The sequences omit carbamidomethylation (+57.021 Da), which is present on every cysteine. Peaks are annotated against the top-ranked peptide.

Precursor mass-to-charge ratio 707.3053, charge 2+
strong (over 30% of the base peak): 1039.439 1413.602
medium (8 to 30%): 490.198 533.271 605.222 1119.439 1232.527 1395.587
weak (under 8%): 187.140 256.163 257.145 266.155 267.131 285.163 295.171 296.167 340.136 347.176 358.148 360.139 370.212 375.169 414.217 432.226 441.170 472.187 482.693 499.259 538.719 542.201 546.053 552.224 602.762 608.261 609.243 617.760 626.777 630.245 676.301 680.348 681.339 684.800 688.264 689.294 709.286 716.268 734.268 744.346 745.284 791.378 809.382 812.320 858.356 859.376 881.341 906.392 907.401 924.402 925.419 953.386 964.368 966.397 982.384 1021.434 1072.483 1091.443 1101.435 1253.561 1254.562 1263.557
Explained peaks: y2 +LY (295.171) | y3 +H (432.226) | y4 +T (533.271) | y5 +F (680.348) | y6 +E (809.382) | y7 +D (924.402) | y8 +D (1039.439) | y9 +K[hydroxyisobutyryl] (1253.561) | b2 +CK[hydroxyisobutyryl] (375.169) | b3 +D (490.198) | b4 +D (605.222) | b5 +E (734.268) | b6 +F (881.341) | b6^2 (441.170) | b7 +T (982.384) | b8 +H (1119.439) | b9 +L (1232.527) | y3-18 (414.217) | y6-18 (791.378) | y7-18 (906.392) | y8-18 (1021.434) | b2-17 (358.148) | b3-18 (472.187) | b5-18 (716.268) | b7-18 (964.368) | b7-18^2 (482.693) | b8-18 (1101.435) | b9-17^2 (608.261) | a2 (347.176) | a8 (1091.443) | parent (1413.602)
Best hit: CK[hydroxyisobutyryl]DDEFTHLY
Assignment confidence: 90%
Calculated mass: 1412.5918 Da
Bonds covered: 9 of 9
From protein: Calreticulin (Calr, P14211)
Organism: Mus musculus
Residues whose order the peaks leave open: none

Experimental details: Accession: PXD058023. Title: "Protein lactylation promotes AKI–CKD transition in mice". Sample origin: Mus musculus. Sample conditions: material: kidney. The digesting enzyme was trypsin. The measurements were made on timsTOF Pro. Multiply charged fragments may be listed at their singly charged m/z, since the data were charge-deconvoluted.